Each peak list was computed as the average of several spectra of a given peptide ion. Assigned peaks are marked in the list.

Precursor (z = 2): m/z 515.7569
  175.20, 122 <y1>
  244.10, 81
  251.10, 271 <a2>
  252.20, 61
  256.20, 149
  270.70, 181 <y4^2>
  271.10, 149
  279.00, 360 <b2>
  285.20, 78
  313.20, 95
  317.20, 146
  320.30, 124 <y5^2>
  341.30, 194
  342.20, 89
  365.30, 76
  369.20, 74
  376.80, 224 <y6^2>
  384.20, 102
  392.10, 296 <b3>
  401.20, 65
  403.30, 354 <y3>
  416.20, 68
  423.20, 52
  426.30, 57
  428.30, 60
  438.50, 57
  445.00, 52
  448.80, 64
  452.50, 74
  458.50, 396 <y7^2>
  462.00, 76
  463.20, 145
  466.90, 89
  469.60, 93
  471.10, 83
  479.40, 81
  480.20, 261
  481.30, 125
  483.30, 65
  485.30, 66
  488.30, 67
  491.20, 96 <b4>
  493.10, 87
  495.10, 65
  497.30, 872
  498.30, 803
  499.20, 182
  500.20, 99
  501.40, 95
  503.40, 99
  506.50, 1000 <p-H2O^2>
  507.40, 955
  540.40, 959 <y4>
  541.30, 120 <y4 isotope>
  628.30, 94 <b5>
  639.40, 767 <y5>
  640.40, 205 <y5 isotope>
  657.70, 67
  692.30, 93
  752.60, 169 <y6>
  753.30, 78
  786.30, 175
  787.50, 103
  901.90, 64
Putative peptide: DYIVHNNR
Confidence: 99%
Runners-up: none in contention
Chemical formula: C44H67N15O14; Explained intensity: 46%; Backbone bonds with an ion: 6 of 7

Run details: This one is from Schizosaccharomyces pombe. Method used for fragmentation: CID. Fragments were measured at unit resolution, so match them within 0.5 m/z.